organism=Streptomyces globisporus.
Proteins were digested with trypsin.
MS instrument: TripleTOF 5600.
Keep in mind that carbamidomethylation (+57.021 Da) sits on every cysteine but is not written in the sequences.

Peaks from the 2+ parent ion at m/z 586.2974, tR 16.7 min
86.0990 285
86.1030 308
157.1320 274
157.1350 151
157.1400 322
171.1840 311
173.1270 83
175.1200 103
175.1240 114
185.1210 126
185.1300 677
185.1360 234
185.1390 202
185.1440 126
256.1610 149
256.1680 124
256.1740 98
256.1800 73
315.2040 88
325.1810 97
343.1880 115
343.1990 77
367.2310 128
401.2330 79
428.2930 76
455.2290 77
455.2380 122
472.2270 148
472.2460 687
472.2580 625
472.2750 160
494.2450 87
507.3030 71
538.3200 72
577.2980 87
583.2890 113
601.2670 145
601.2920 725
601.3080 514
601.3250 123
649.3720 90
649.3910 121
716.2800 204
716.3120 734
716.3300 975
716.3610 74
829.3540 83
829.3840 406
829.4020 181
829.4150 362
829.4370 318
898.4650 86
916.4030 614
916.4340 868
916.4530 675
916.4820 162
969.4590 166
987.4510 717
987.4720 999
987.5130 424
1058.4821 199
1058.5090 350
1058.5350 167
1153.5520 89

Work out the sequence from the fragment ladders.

A precursor at m/z 586.2974 with charge 2+ means a neutral mass of 1170.580 Da.

From a start of water plus a proton (19.018), the y ions read from the C-terminal end:
y1 175.1200: +156.1022 = R
y(n) 472.2460: +297.1260 = an unassigned stretch
y(n) 601.2920: +129.0460 = E
y(n) 716.3120: +115.0200 = D
y(n) 829.4020: +113.0900 = L/I
y(n) 916.4340: +87.0320 = S
y(n) 987.4720: +71.0380 = A
y(n) 1058.5090: +71.0370 = A
What is left from the last y ion to MH+: 113.08 = L/I

b ladder, starting at 1.007 for a proton, read from the N-terminus:
b2 185.1300: +184.1227 = a mass that would fit A + L/I
b3 256.1680: +71.0380 = A
b4 343.1990: +87.0310 = S

So far the sequence reads LAASLDE(297.1260 Da)R, with masses in place of the unread parts. Read L as L or I.

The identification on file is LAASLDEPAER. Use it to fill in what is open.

297.1260: PAE, 297.132 by calculation
Total: 1170.588 Da calculated, 1170.580 Da from the precursor.

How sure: 0.99
Peak labels: {"86.10": "immonium L/I", "157.14": "a2", "175.12": "y1", "185.13": "b2", "256.17": "b3", "315.20": "a4", "325.18": "b4-H2O", "343.20": "b4", "455.23": "y4-NH3", "472.25": "y4", "494.25": "y9²⁺", "577.30": "precursor-H2O²⁺", "583.29": "y5-H2O", "601.29": "y5", "716.31": "y6", "829.40": "y7", "916.43": "y8", "969.46": "y9-H2O", "987.47": "y9", "1058.51": "y10"}